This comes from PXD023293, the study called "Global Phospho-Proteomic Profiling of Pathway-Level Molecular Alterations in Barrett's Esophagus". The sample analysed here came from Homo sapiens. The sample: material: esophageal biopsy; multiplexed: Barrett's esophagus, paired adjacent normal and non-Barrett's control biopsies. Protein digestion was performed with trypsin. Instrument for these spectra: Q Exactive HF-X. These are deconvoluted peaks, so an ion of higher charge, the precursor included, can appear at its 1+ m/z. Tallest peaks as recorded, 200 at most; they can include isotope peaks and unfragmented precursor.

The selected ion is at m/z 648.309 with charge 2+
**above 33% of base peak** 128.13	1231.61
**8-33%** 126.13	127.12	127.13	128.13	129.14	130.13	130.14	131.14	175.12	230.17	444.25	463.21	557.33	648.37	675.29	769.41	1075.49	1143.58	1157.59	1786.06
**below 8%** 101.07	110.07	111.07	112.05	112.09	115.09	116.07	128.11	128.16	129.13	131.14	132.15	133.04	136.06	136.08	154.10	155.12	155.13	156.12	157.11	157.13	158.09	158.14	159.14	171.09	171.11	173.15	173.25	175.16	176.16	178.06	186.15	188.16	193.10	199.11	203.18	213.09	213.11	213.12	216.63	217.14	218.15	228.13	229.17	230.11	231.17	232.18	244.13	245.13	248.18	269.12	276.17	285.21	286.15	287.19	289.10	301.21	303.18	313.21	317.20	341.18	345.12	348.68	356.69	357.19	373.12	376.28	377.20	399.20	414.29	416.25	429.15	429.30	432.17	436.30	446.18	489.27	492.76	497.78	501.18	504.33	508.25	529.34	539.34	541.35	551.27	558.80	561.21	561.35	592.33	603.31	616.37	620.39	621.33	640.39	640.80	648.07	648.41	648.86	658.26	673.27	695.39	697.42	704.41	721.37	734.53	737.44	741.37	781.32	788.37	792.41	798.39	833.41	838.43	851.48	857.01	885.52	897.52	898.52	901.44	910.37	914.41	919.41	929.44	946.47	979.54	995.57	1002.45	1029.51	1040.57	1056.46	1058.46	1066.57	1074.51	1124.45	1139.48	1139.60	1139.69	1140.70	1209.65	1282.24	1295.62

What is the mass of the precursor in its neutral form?
First m/z − 1.00728, then × 2: 1294.603 Da.

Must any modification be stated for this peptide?
Yes, the following: a TMT 6/10/11-plex tag on the N-terminus, oxidation on M1 and carbamidomethylation on C6.

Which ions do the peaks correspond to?
immonium Q 101.07 | immonium R-NH3 112.09 | tag reporter 126.13 | tag reporter 127.12 | tag reporter 127.13 | tag reporter 128.13 | tag reporter 128.13 | tag reporter 129.13 | tag reporter 129.14 | tag reporter 130.13 | tag reporter 130.14 | tag reporter 131.14 | tag reporter 131.14 | tag reporter isotope 132.15 | immonium C(cam) 133.04 | y1-H2O 157.11 | y1-NH3 158.09 | y1 175.12 | cleaved tag 230.17 | cleaved tag isotope 231.17 | cleaved tag 2nd isotope 232.18 | y2-NH3 286.15 | y2 303.18 | b1 377.20 | b2-CH4SO 444.25 | y3-NH3 446.18 | y3 463.21 | b2 508.25 | b3-CH4SO 557.33 | y4-NH3 561.21 | b3 621.33 | y5-NH3 658.26 | y5 675.29 | b5-CH4SO 769.41 | y6 788.37 | b5 833.41 | y7 919.41 | b6-CH4SO 929.44 | precursor 1295.62

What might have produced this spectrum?
(tmt)-M(ox)MIPDC(cam)QR (0.99)

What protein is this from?
Tubulin-specific chaperone A (TBCA, O75347), residues 62 to 69.

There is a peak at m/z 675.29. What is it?
Peak at m/z 675.29, assigned y5: the last 5 residues (PDCQR), charge 1+.